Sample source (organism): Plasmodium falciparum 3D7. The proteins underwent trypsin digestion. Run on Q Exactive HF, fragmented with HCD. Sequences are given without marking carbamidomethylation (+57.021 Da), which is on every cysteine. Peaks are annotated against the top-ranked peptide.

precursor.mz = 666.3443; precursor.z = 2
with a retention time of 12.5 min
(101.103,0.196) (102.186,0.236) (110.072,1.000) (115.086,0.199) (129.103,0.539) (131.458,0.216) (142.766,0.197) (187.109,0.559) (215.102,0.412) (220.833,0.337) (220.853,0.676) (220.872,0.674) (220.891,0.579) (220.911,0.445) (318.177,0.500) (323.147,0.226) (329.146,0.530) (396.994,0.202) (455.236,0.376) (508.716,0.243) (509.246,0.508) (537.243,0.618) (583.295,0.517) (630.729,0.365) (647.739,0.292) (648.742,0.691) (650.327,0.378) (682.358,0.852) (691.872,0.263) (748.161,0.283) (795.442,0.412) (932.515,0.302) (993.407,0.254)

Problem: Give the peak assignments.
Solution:
318.177	y3+
455.236	y4+
583.295	y6+
682.358	y7+
795.442	y8+
932.515	y9+
215.102	b2+
329.146	b3+
537.243	b5+
650.327	b6+
129.103	y1-H2O+
509.246	y5-NH3+
187.109	a2+
323.147	internal-NAH
110.072	Imm-H

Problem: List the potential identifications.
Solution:
1. DVNAHIVGAHGNK [0.99]

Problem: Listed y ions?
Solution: y3, y4, y6, y7, y8 and y9.

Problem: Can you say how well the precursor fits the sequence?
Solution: theoretical_mz=666.3444; error=-0.1 ppm.

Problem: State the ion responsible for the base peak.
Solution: mz=110.072; ion=Imm-H; description=the immonium ion of histidine

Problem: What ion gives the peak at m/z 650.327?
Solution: m/z: 650.327 | Ion: b6+ | Description: the first 6 residues (DVNAHI), charge 1+